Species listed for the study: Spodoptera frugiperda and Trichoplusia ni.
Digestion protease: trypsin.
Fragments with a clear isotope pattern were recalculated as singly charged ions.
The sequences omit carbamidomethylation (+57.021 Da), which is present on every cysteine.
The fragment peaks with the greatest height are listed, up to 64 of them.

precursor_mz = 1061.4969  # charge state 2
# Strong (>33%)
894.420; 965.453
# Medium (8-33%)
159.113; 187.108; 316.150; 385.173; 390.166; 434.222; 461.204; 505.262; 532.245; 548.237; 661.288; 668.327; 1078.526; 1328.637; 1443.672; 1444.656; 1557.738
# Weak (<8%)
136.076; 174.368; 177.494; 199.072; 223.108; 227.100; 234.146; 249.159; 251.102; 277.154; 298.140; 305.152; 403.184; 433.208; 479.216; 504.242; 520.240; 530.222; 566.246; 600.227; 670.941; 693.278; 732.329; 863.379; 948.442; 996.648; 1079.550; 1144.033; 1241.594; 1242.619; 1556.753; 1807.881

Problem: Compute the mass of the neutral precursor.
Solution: 2120.979 Da, the result of (m/z minus 1.00728) times 2.

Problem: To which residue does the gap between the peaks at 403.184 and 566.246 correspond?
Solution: Delta = 163.062; match: tyrosine (Y) (residue mass 163.063).

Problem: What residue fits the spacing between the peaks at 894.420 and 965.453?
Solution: Difference 71.033, in line with alanine (A) (residue mass 71.037).

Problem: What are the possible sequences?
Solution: SVESYLDSYLAPEYAAESK
Match probability: 99%

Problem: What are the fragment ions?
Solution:
m/z 136.076: immonium Y
m/z 159.113: a2
m/z 187.108: b2
m/z 223.108: int(SY-CO)
m/z 227.100: int(PE)
m/z 234.146: y2
m/z 249.159: int(YL-CO)
m/z 251.102: int(SY)
m/z 277.154: int(YL)
m/z 298.140: b3-H2O
m/z 316.150: b3
m/z 385.173: b4-H2O
m/z 390.166: int(PEY)
m/z 403.184: b4
m/z 434.222: y4
m/z 461.204: int(APEY)
m/z 479.216: int(VESY)
m/z 505.262: y5
m/z 548.237: b5-H2O
m/z 566.246: b5
m/z 661.288: int(PEYAAE)
m/z 668.327: y6
m/z 863.379: b8-H2O
m/z 894.420: y8
m/z 948.442: y9-NH3
m/z 965.453: y9
m/z 1078.526: y10
m/z 1241.594: y11
m/z 1328.637: y12
m/z 1443.672: y13
m/z 1556.753: y14